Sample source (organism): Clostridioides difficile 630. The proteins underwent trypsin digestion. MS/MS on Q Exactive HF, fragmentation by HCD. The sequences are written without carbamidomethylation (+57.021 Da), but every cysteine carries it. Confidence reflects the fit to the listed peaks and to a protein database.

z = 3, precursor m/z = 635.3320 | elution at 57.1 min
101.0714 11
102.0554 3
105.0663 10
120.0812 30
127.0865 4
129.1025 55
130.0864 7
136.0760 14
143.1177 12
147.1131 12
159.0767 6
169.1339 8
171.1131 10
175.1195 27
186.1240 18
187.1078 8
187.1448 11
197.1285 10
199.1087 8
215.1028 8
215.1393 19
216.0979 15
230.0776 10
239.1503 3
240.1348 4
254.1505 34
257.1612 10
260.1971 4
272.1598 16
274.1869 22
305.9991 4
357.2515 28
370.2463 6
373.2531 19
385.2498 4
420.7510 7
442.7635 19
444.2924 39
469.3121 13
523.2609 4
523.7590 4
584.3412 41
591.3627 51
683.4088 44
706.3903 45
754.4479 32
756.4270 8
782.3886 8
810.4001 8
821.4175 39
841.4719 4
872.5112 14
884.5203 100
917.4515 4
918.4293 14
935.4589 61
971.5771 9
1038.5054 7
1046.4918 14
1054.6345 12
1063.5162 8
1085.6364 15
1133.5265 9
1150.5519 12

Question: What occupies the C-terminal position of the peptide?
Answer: Residue: arginine (R).

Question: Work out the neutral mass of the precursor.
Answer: The neutral mass is 1902.974 Da, from (m/z − 1.00728) × 3.

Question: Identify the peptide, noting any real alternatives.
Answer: KQIVDVASQNDDFAVVR, 0.99

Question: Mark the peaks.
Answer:
175.1195 → y1
274.1869 → y2
373.2531 → y3
444.2924 → y4
591.3627 → y5
706.3903 → y6
821.4175 → y7
935.4589 → y8
1063.5162 → y9
1150.5519 → y10
257.1612 → b2
370.2463 → b3
469.3121 → b4
584.3412 → b5
683.4088 → b6
754.4479 → b7
841.4719 → b8
917.4515 → y8-H2O
918.4293 → y8-NH3
1046.4918 → y9-NH3
523.2609 → y9-H2O^2+
1133.5265 → y10-NH3
239.1503 → b2-H2O
240.1348 → b2-NH3
143.1177 → VA-CO internal
159.0767 → AS internal
171.1131 → VA internal
187.1078 → VD-CO internal
215.1028 → VD internal
216.0979 → SQ internal
230.0776 → ND internal
101.0714 → immonium Q
120.0812 → immonium F
523.7590 → y9-H2O^2+ iso1